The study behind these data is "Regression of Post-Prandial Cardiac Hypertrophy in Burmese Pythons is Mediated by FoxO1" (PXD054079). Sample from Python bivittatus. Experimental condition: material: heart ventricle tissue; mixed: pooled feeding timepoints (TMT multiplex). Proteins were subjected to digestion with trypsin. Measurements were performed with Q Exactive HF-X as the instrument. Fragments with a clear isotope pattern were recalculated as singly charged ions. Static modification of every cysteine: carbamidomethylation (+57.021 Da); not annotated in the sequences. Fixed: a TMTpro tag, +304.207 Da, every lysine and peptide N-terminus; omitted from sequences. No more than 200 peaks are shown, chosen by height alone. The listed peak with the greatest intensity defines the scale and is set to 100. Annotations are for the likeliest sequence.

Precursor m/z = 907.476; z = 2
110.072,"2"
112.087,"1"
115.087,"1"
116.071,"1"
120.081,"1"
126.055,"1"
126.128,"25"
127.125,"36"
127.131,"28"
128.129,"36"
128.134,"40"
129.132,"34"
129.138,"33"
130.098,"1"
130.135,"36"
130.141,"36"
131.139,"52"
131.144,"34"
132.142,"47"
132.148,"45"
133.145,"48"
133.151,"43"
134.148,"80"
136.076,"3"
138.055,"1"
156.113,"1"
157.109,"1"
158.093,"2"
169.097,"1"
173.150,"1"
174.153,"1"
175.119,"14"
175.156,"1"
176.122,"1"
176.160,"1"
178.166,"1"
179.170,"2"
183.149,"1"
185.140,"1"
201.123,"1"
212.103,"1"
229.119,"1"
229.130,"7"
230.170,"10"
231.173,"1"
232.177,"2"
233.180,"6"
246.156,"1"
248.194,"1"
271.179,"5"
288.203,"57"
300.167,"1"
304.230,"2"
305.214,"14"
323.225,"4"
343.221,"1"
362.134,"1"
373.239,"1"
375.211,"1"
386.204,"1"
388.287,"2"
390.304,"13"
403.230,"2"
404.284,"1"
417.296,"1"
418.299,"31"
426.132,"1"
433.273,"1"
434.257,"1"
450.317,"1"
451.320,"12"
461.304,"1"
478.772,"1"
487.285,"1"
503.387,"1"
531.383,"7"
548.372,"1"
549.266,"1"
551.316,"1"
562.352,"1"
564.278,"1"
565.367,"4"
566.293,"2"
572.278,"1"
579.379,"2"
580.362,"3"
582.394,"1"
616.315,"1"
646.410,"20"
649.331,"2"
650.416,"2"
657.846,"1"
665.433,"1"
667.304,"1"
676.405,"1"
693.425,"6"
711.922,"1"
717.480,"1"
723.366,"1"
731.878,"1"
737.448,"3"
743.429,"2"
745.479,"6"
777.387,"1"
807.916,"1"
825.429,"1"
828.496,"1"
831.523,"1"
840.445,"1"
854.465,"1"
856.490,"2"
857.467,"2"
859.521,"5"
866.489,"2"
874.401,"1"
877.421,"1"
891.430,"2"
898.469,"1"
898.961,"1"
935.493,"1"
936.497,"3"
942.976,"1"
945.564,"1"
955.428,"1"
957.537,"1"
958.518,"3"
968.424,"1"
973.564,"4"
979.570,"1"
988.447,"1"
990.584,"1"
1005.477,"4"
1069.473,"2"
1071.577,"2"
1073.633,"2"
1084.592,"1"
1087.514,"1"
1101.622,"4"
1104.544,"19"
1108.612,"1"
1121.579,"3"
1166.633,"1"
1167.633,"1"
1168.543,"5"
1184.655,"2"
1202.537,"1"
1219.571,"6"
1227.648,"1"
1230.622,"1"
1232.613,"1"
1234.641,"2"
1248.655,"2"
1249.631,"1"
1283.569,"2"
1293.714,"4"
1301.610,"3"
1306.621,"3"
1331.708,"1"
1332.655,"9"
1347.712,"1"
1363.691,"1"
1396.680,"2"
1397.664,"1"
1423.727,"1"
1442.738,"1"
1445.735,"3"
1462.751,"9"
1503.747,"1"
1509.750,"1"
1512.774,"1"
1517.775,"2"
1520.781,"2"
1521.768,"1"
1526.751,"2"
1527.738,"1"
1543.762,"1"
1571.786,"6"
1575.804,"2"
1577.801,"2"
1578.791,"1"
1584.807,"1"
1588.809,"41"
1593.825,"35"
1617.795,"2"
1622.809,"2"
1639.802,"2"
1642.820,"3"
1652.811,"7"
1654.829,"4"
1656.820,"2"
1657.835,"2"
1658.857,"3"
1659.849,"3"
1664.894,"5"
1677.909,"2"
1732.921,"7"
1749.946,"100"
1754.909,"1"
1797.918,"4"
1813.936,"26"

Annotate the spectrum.
112.09 immonium R-NH3, 126.13 tag reporter, 127.13 tag reporter, 127.13 tag reporter, 128.13 tag reporter, 128.13 tag reporter, 129.13 tag reporter, 129.14 tag reporter, 130.14 tag reporter, 130.14 tag reporter, 131.14 tag reporter, 131.14 tag reporter, 132.14 tag reporter, 132.15 tag reporter, 133.15 tag reporter, 133.15 tag reporter, 134.15 tag reporter, 136.08 immonium Y, 157.11 y1-H2O, 158.09 y1-NH3, 175.12 y1, 176.12 y1 M+1, 271.18 y2-NH3, 288.20 y2, 305.21 cleaved tag, 386.20 y3-NH3, 390.30 a1, 403.23 y3, 418.30 b1, 426.13 internal M[+15.9949]YD, 503.39 a2, 531.38 b2, 549.27 y4-NH3, 566.29 y4, 646.41 b3, 649.33 y5-CH4SO, 717.48 a4, 745.48 b4, 777.39 y6-CH4SO, 831.52 a5, 859.52 b5, 891.43 y7-CH4SO, 898.47 parent-H2O^2+, 945.56 a6, 955.43 y7, 973.56 b6, 1005.48 y8-CH4SO, 1069.47 y8, 1073.63 a7, 1084.59 b7-NH3, 1101.62 b7, 1104.54 y9-CH4SO, 1168.54 y9, 1184.66 b8-CH4SO, 1219.57 y10-CH4SO, 1248.66 b8, 1283.57 y10, 1332.66 y11-CH4SO, 1462.75 b10-CH4SO, 1526.75 b10, 1622.81 b11-NH3, 1813.94 parent

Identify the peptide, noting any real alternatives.
LLDVNNQM[+15.9949]YDLR - 99%

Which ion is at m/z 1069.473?
Peak m/z 1069.473 -> y8: the last 8 residues (NNQMYDLR), charge 1+.

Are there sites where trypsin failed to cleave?
No missed cleavages.